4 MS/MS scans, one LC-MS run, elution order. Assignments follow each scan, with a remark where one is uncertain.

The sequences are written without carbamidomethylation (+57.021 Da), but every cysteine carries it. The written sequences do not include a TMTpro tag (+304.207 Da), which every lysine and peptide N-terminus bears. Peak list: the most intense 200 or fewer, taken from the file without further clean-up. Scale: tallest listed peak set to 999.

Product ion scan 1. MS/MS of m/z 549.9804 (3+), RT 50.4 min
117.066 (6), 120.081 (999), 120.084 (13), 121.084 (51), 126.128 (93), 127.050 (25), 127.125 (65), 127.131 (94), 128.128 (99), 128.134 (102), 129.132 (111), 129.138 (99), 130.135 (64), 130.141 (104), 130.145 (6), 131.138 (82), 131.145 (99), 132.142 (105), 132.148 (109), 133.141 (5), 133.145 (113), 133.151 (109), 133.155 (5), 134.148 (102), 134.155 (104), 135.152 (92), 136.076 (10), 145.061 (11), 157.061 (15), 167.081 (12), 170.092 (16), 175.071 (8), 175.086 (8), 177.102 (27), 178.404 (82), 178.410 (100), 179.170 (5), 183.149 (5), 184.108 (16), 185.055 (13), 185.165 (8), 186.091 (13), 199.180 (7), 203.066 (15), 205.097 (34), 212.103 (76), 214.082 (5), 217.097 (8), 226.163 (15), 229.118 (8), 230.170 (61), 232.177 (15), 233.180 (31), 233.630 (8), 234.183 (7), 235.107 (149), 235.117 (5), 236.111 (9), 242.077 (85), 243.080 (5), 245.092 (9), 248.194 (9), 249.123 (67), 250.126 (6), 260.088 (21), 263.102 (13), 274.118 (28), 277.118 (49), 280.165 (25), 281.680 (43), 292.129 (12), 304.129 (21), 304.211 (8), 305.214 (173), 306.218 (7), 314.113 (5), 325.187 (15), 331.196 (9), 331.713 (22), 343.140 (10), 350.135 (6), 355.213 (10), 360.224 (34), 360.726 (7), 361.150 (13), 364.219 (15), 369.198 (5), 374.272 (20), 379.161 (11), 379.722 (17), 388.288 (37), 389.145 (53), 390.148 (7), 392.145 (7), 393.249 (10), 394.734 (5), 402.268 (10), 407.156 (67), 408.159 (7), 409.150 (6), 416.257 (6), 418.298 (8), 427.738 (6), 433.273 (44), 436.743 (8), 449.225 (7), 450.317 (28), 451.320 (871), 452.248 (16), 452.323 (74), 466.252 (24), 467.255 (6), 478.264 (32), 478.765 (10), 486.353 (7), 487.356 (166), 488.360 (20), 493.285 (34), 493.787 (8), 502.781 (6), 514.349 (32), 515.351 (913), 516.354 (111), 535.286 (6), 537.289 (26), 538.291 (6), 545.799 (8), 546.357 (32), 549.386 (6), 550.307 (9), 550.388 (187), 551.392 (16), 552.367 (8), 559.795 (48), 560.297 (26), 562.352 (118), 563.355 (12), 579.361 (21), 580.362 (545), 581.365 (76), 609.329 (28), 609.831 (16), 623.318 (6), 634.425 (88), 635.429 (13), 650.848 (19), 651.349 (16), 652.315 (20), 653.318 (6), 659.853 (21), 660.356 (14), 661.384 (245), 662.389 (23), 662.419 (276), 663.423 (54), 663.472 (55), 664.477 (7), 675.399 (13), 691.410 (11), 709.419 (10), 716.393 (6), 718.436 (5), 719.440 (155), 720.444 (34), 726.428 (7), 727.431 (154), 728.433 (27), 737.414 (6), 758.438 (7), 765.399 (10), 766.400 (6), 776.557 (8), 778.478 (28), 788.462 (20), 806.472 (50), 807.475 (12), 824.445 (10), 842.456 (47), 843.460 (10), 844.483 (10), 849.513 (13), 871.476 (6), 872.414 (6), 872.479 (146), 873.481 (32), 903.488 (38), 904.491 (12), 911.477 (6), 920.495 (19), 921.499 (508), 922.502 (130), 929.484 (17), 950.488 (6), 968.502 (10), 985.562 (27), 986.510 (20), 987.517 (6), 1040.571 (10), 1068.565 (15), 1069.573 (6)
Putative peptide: PLFGSDFEK
Confidence in the match: near certain, 99%
Elemental formula: C65[13C]14H120N12[15N]4O21; Mass error: +1.7 ppm; Matched intensity: 78%; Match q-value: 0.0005; Source protein: Interferon regulatory factor 2-binding protein 1 (IRF2BP1, Q8IU81); Precursor neutral mass: 1646.919 Da
Assigned peaks: 117.07 GS-CO internal, 120.08 immonium F, 121.08 immonium F 13C, 126.13 reporter, 127.05 GS-H2O internal, 127.13 reporter, 127.13 reporter, 128.13 reporter, 128.13 reporter, 129.13 reporter, 129.14 reporter, 130.14 reporter, 130.14 reporter, 130.15 reporter, 131.14 reporter, 131.15 reporter, 132.14 reporter, 132.15 reporter, 133.14 reporter, 133.15 reporter, 133.15 reporter, 133.16 reporter, 134.15 reporter, 134.16 reporter, 135.15 reporter, 145.06 GS internal, 175.07 SD-CO internal, 177.10 FG-CO internal, 185.06 SD-H2O internal, 203.07 SD internal, 205.10 FG internal, 226.16 y1++, 235.11 DF-CO internal, 236.11 DF-CO internal 13C, 242.08 GSD-H2O internal, 243.08 GSD-H2O internal 13C, 249.12 FE-CO internal, 250.13 FE-CO internal 13C, 260.09 GSD internal, 263.10 DF internal, 274.12 FGS-H2O internal, 277.12 FE internal, 281.68 y2-H2O++, 292.13 FGS internal, 305.21 whole tag, 306.22 whole tag 13C, 350.14 SDF internal, 355.21 y3-H2O++, 364.22 y3++, 374.27 a1+, 392.15 DFE internal, 402.27 b1+, 407.16 FGSD internal, 408.16 FGSD internal 13C, 451.32 y1+, 452.32 y1+ 13C, 487.36 a2+, 488.36 a2+ 13C, 515.35 b2+, 516.35 b2+ 13C, 562.35 y2-H2O+, 563.36 y2-H2O+ 13C, 580.36 y2+, 581.37 y2+ 13C, 634.43 a3+, 635.43 a3+ 13C, 662.42 b3+, 663.42 b3+ 13C, 709.42 y3-H2O+, 719.44 b4+, 720.44 b4+ 13C, 727.43 y3+, 728.43 y3+ 13C, 778.48 a5+, 788.46 b5-H2O+, 806.47 b5+, 807.48 b5+ 13C, 824.45 y4-H2O+, 842.46 y4+, 843.46 y4+ 13C, 903.49 b6-H2O+, 904.49 b6-H2O+ 13C, 911.48 y5-H2O+, 921.50 b6+, 922.50 b6+ 13C, 929.48 y5+, 968.50 y6-H2O+, 986.51 y6+, 987.52 y6+ 13C, 1040.57 a7+, 1068.57 b7+, 1069.57 b7+ 13C

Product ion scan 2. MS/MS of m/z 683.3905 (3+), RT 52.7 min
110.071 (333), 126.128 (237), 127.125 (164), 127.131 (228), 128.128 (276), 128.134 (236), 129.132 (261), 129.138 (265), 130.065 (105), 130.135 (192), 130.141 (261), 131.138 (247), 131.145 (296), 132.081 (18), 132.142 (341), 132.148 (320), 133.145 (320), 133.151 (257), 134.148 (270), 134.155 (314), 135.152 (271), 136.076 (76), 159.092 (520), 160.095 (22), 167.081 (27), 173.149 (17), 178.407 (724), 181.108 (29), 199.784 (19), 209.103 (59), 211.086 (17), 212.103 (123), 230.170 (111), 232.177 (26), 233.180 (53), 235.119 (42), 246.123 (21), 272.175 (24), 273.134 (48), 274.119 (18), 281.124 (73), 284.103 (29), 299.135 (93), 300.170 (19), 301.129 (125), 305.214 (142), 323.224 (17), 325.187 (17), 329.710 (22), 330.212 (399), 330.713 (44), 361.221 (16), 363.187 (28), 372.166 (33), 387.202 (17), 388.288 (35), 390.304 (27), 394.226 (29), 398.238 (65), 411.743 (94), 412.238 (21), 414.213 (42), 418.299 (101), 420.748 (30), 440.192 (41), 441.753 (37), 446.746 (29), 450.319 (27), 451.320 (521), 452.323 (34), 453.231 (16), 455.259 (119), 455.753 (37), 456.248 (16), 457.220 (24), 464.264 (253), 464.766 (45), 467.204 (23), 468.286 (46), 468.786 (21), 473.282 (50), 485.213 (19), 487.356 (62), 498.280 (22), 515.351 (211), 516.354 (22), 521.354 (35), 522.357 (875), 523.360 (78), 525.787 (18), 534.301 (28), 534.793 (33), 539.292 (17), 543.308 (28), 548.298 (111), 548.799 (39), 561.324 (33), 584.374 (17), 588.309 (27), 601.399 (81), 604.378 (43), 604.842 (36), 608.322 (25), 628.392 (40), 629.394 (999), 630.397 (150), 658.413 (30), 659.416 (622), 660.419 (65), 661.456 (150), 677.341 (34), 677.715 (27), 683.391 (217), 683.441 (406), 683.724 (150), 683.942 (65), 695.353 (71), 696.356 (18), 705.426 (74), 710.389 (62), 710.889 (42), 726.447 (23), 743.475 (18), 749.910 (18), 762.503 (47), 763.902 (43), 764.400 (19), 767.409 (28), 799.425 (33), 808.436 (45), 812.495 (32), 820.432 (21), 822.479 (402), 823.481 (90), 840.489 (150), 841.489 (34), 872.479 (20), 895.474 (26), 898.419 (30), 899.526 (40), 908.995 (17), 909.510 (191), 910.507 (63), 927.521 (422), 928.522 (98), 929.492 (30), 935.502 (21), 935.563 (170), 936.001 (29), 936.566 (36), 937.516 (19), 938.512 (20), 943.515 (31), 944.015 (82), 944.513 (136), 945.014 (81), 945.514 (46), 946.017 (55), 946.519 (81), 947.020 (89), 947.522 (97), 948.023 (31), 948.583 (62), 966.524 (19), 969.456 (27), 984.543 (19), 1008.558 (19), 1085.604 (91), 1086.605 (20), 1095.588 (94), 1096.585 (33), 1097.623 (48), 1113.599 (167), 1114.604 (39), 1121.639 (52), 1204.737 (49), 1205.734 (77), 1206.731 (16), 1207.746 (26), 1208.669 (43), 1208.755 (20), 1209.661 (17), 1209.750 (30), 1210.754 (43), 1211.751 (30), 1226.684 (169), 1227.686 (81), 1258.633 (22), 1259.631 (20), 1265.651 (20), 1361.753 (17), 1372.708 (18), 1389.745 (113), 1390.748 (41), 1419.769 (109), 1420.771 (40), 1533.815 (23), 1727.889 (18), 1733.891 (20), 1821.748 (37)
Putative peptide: PLNPNSWLYHAK
Confidence in the match: near certain, 99%
Elemental formula: C84[13C]14H148N20[15N]4O23; Mass error: -0.2 ppm; Matched intensity: 73%; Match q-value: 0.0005; Source protein: DDB1- and CUL4-associated factor 16 (DCAF16, Q9NXF7); Precursor neutral mass: 2047.150 Da
Assigned peaks: 110.07 immonium H, 126.13 reporter, 127.13 reporter, 127.13 reporter, 128.13 reporter, 128.13 reporter, 129.13 reporter, 129.14 reporter, 130.14 reporter, 130.14 reporter, 131.14 reporter, 131.15 reporter, 132.14 reporter, 132.15 reporter, 133.15 reporter, 133.15 reporter, 134.15 reporter, 134.16 reporter, 135.15 reporter, 136.08 immonium Y, 159.09 immonium W, 160.10 immonium W 13C, 181.11 HA-CO internal, 209.10 HA internal, 212.10 NP internal, 246.12 SW-CO internal, 272.18 WL-CO internal, 273.13 YH-CO internal, 274.12 SW internal, 281.12 PNS-H2O internal, 299.14 PNS internal, 300.17 WL internal, 301.13 YH internal, 305.21 whole tag, 325.19 LNP internal, 330.21 y3++, 330.71 y3++ 13C, 372.17 YHA internal, 387.20 SWL internal, 411.74 y4++, 414.21 LYH internal, 451.32 y1+, 452.32 y1+ 13C, 468.29 y5++, 468.79 y5++ 13C, 485.21 PNSW internal, 487.36 a2+, 515.35 b2+, 516.35 b2+ 13C, 522.36 y2+, 523.36 y2+ 13C, 561.32 y6++, 601.40 a3+, 604.84 y7++, 629.39 b3+, 630.40 b3+ 13C, 659.42 y3+, 660.42 y3+ 13C, 677.72 precursor-NH3+++, 683.39 precursor+++, 683.72 precursor+++ 13C, 710.39 y9++, 710.89 y9++ 13C, 726.45 b4+, 763.90 b10++, 764.40 b10++ 13C, 767.41 y10++, 799.43 b11++, 812.50 a5+, 822.48 y4+, 823.48 y4+ 13C, 840.49 b5+, 841.49 b5+ 13C, 899.53 a6+, 909.51 b6-H2O+, 910.51 b6-H2O+ 13C, 927.52 b6+, 928.52 b6+ 13C, 935.56 y5+, 936.57 y5+ 13C, 1085.60 a7+, 1086.61 a7+ 13C, 1095.59 b7-H2O+, 1096.59 b7-H2O+ 13C, 1113.60 b7+, 1114.60 b7+ 13C, 1121.64 y6+, 1208.67 y7+, 1226.68 b8+, 1227.69 b8+ 13C, 1361.75 a9+, 1389.75 b9+, 1390.75 b9+ 13C, 1419.77 y9+, 1420.77 y9+ 13C, 1533.82 y10+

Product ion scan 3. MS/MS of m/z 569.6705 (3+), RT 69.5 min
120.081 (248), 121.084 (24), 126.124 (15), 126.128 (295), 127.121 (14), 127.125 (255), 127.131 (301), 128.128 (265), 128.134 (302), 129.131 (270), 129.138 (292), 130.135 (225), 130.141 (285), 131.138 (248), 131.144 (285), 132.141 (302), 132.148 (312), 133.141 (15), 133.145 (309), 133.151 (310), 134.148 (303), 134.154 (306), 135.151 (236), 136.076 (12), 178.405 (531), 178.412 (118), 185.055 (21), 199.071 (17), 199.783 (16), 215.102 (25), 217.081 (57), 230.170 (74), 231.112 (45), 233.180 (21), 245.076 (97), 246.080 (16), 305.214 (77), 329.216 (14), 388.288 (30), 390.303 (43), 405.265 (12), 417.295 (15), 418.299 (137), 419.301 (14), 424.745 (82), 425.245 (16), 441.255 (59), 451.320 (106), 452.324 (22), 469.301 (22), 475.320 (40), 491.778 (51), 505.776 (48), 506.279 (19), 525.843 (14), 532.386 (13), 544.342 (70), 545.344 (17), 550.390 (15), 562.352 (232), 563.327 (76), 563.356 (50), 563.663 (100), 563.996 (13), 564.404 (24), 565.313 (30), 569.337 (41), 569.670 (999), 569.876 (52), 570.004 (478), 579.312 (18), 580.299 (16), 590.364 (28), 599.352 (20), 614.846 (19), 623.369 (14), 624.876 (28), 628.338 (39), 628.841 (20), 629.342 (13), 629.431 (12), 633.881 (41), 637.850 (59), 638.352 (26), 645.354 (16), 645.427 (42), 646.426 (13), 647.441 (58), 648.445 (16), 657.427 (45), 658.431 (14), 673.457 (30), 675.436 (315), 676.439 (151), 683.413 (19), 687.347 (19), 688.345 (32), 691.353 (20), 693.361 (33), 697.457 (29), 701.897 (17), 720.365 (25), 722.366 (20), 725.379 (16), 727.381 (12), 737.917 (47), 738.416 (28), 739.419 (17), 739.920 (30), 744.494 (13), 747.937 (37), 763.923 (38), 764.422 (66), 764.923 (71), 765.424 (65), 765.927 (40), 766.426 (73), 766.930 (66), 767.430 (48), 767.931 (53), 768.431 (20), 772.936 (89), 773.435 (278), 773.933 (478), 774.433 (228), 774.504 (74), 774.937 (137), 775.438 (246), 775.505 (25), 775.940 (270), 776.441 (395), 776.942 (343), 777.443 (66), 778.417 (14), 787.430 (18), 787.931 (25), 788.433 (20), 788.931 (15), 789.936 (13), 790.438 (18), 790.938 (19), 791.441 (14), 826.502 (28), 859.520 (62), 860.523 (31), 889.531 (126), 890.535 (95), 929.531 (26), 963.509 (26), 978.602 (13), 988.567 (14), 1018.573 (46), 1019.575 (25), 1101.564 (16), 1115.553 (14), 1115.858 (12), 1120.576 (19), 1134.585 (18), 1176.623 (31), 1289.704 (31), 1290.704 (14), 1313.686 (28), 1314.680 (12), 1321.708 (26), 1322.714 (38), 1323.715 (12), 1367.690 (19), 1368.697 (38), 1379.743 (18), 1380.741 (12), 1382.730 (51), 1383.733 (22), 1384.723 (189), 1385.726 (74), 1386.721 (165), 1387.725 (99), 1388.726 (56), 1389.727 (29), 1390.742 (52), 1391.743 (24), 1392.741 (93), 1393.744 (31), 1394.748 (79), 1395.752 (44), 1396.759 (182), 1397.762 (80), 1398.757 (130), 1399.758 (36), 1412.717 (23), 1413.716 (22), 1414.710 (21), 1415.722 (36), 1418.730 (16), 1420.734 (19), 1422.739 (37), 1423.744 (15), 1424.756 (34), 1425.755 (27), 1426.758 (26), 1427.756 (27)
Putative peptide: ILNVDEFVK, carrying a sodium ion in place of a proton (+21.982 Da) at an undetermined site
Confidence in the match: toss-up, 40%
Not ruled out: none of these - toss-up, 60%
Precursor neutral mass: 1705.990 Da
Assigned peaks: 120.08 immonium F, 121.08 immonium F 13C, 126.12 reporter, 126.13 reporter, 127.12 reporter, 127.13 reporter, 127.13 reporter, 128.13 reporter, 128.13 reporter, 129.13 reporter, 129.14 reporter, 130.14 reporter, 130.14 reporter, 131.14 reporter, 131.14 reporter, 132.14 reporter, 132.15 reporter, 133.14 reporter, 133.15 reporter, 133.15 reporter, 134.15 reporter, 134.15 reporter, 135.15 reporter, 305.21 whole tag, 390.30 a1+, 418.30 b1+, 419.30 b1+ 13C, 424.75 y4++, 425.25 y4++ 13C, 451.32 y1+, 452.32 y1+ 13C, 550.39 y2+, 563.66 precursor-H2O+++, 564.00 precursor-H2O+++ 13C, 569.67 precursor+++, 570.00 precursor+++ 13C, 580.30 y7-NH3++, 645.35 y8++, 645.43 b3+, 646.43 b3+ 13C, 697.46 y3+, 744.49 b4+, 859.52 b5+, 860.52 b5+ 13C, 963.51 y5+, 1176.62 y7+, 1289.70 y8+, 1290.70 y8+ 13C

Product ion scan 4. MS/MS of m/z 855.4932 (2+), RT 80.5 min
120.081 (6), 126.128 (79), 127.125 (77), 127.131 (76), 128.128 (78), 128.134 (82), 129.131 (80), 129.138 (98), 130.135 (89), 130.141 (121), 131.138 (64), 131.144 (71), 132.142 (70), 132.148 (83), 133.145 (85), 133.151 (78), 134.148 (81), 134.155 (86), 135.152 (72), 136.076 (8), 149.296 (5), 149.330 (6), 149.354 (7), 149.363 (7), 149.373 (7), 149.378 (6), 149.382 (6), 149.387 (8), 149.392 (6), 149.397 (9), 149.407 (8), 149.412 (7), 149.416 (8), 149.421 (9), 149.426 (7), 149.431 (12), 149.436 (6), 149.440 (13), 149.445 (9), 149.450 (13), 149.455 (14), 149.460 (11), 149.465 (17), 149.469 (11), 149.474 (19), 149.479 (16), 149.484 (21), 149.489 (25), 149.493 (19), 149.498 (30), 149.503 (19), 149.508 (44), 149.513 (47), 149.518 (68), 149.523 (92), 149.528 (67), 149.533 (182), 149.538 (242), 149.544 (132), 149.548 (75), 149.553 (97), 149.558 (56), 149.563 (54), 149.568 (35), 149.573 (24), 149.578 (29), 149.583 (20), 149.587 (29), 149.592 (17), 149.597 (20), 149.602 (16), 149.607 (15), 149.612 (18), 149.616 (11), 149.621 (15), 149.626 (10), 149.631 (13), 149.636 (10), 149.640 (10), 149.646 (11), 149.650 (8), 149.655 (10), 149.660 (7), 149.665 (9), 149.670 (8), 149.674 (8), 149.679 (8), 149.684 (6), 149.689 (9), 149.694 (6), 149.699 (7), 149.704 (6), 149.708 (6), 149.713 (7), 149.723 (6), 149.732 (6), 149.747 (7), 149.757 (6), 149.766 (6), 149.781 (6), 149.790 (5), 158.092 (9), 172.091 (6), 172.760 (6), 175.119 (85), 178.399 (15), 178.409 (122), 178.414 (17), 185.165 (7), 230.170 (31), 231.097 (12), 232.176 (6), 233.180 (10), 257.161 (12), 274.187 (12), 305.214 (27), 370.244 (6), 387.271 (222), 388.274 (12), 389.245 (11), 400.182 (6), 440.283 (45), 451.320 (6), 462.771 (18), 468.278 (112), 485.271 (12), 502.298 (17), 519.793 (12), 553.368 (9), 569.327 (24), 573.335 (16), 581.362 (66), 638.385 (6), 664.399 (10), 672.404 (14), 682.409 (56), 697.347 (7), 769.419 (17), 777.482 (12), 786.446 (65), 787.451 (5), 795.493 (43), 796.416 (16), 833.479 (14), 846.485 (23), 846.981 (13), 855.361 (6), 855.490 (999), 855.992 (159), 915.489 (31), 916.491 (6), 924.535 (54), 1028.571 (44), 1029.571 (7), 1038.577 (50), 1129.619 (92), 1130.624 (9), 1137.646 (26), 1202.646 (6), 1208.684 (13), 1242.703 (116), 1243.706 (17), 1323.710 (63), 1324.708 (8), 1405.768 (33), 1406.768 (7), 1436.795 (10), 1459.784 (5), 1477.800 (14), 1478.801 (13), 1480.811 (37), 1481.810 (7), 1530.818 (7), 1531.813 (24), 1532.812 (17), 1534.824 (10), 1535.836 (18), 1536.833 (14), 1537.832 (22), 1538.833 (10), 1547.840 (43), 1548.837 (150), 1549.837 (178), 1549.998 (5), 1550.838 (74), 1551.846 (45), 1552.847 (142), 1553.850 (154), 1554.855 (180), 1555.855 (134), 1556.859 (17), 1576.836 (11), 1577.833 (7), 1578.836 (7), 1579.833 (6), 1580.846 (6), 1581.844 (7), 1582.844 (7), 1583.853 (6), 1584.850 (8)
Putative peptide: YLTLENVADLVR
Confidence in the match: near certain, 99%
Elemental formula: C71[13C]7H129N17[15N]2O23; Mass error: +2.0 ppm; Matched intensity: 52%; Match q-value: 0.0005; Source protein: Tripeptidyl-peptidase 1 (TPP1, O14773); Precursor neutral mass: 1708.972 Da
Assigned peaks: 126.13 reporter, 127.13 reporter, 127.13 reporter, 128.13 reporter, 128.13 reporter, 129.13 reporter, 129.14 reporter, 130.14 reporter, 130.14 reporter, 131.14 reporter, 131.14 reporter, 132.14 reporter, 132.15 reporter, 133.15 reporter, 133.15 reporter, 134.15 reporter, 134.16 reporter, 135.15 reporter, 136.08 immonium Y, 158.09 y1-NH3+, 175.12 y1+, 257.16 y2-NH3+, 274.19 y2+, 305.21 whole tag, 370.24 y3-NH3+, 387.27 y3+, 388.27 y3+ 13C, 400.18 NVAD internal, 440.28 a1+, 468.28 b1+, 485.27 y4-NH3+, 502.30 y4+, 553.37 a2+, 573.34 y5+, 581.36 b2+, 664.40 b3-H2O+, 672.40 y6+, 682.41 b3+, 769.42 y7-NH3+, 777.48 b4-H2O+, 786.45 y7+, 787.45 y7+ 13C, 795.49 b4+, 846.49 precursor-H2O++, 846.98 precursor-H2O++ 13C, 855.49 precursor++, 855.99 precursor++ 13C, 915.49 y8+, 916.49 y8+ 13C, 924.54 b5+, 1028.57 y9+, 1029.57 y9+ 13C, 1038.58 b6+, 1129.62 y10+, 1130.62 y10+ 13C, 1137.65 b7+, 1208.68 b8+, 1242.70 y11+, 1243.71 y11+ 13C, 1323.71 b9+, 1324.71 b9+ 13C, 1436.80 b10+

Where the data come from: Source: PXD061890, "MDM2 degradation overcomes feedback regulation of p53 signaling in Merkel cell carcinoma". The sample material stems from Homo sapiens. Enzyme used for proteolysis: trypsin. Spectra were recorded on Orbitrap Fusion Lumos using HCD fragmentation.